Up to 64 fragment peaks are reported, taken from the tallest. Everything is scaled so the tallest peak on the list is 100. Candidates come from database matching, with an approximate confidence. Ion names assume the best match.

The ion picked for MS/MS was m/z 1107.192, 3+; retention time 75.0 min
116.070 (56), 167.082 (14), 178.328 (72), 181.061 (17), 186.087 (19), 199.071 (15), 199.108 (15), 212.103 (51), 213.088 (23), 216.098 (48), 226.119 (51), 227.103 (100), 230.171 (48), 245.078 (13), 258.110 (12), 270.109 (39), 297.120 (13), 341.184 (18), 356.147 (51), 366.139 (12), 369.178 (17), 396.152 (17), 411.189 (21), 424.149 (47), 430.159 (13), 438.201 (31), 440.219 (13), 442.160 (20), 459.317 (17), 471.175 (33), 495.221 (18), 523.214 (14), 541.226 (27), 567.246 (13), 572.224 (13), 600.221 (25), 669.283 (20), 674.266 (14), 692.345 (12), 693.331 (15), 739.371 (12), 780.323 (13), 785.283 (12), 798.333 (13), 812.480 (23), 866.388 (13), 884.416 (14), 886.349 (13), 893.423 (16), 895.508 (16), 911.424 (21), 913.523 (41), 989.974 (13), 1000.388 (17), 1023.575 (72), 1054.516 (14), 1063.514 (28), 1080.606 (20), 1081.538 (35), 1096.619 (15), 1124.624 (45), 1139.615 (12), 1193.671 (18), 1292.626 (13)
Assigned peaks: y1 at 116.070, b5 at 442.160, b6 at 541.226, b7 at 669.283, b8 at 798.333, b9 at 911.424, b11 at 1081.538, b13 at 1292.626, y2-18 at 226.119, y2-17 at 227.103, y9-18 at 1000.388, b5-18 at 424.149, b6-18 at 523.214, b8-18 at 780.323, b9-18 at 893.423, b11-18 at 1063.514, internal DGP at 270.109, internal PEE at 356.147, internal GPDV at 369.178, internal DEGQ at 430.159, internal PNPE at 438.201, internal PDVQ at 440.219, internal PEED at 471.175, internal PNPEE at 567.246, internal PEEDE at 600.221, internal PEEVK[+229.1629] at 812.480, internal PEEVK[+229.1629]T at 913.523, tag ion at 230.171
Ranking: {"GDGPDVQELGLPNPEEVK[+229.1629]TPEEDEGQSQP": 0.90}
PTMs: a TMT 6/10/11-plex tag on K18
Chemical formula: C137[13C]4H220N35[15N]O56
Theoretical neutral mass: 3318.5578 Da
Share of listed intensity explained: 52%
Backbone bonds with an ion: 8 of 28
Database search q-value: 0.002
Taxon: Homo sapiens
Stretches of unproven order: G1-D5, G10-L11, P12-N13, P14-Q28

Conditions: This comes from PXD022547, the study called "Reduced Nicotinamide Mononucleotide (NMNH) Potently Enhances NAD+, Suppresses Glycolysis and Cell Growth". The sample was sourced from Homo sapiens. Experimental condition: material: cultured cells. Digestion protease: trypsin. MS instrument: Orbitrap Fusion Lumos | fragmentation: HCD.